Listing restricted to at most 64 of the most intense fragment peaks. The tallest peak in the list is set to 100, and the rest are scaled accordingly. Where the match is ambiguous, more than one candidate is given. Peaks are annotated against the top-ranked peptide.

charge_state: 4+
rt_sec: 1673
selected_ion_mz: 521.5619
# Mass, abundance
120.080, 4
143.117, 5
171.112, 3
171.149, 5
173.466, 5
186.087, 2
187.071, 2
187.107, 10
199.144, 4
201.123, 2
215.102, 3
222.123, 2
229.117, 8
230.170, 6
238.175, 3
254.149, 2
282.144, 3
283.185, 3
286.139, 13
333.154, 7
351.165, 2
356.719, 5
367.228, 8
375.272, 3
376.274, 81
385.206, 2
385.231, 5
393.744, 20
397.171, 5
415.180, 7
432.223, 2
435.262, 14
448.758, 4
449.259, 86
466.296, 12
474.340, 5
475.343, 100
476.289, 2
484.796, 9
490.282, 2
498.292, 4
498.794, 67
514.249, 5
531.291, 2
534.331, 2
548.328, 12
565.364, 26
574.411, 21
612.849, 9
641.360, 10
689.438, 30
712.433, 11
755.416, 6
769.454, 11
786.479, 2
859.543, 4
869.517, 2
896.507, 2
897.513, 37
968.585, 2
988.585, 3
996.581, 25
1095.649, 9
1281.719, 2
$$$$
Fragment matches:
m/z 376.27: y1 +K(tmt)
m/z 475.34: y2 +V
m/z 238.18: y2^2+
m/z 574.41: y3 +V
m/z 689.44: y4 +D
m/z 859.54: y6 +GL
m/z 988.59: y7 +E
m/z 367.23: b1 +(tmt)-H
m/z 466.30: b2 +V
m/z 565.36: b3 +V
m/z 283.19: b3^2+
m/z 712.43: b4 +F
m/z 356.72: b4^2+
m/z 769.45: b5 +G
m/z 385.23: b5^2+
m/z 897.51: b6 +Q
m/z 449.26: b6^2+
m/z 996.58: b7 +V
m/z 498.79: b7^2+
m/z 1095.65: b8 +V
m/z 548.33: b8^2+
m/z 612.85: b9^2+ +E
m/z 1281.72: b10 +G
m/z 641.36: b10^2+
m/z 755.42: b12^2+ +LD
m/z 490.28: b7-NH3^2+
m/z 869.52: a6
m/z 968.59: a7
m/z 143.12: internal GL-CO
m/z 171.11: internal GL
m/z 171.15: internal VV-CO
m/z 186.09: internal GQ
m/z 187.07: internal EG
m/z 187.11: internal DV-CO
m/z 199.14: internal VV
m/z 201.12: internal VE-CO
m/z 215.10: internal DV
m/z 229.12: internal VE
m/z 286.14: internal VEG
m/z 333.15: internal FGQ
m/z 385.21: internal VVEG
m/z 415.18: internal EGLD
m/z 432.22: internal VFGQ
m/z 120.08: imm. F
m/z 230.17: whole tag
Plausible peptides: {"(tmt)-HVVFGQVVEGLDVVK(tmt)": 0.99}
PTMs: a TMT 6/10/11-plex tag on the N-terminus and a TMT 6/10/11-plex tag on K15; Molecular formula: C91[13C]8H161N21[15N]2O25; Error: -2.8 ppm; Matched intensity: 88%; Bonds covered: 14 of 14; Protein match: Peptidyl-prolyl cis-trans isomerase (CTHT_0058210, G0SCS0); Protein positions: 124-138; Observed mass: 2082.218 Da; Order taken from the database: none

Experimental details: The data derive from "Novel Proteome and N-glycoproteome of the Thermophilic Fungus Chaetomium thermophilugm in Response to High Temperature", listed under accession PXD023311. Species: Thermochaetoides thermophila. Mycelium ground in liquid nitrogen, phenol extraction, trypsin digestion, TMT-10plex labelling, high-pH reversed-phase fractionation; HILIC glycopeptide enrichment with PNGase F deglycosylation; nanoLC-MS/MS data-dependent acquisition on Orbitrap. Recorded for this sample: strain: CGMCC 3.17990; material: mycelium; medium: CCM medium; time: 3 days growth; temperature: 30, 50 and 55 °C mixed in one TMT set; fraction: 10. Protease: trypsin. Fragment spectra were generated by HCD and measured on Q Exactive Plus.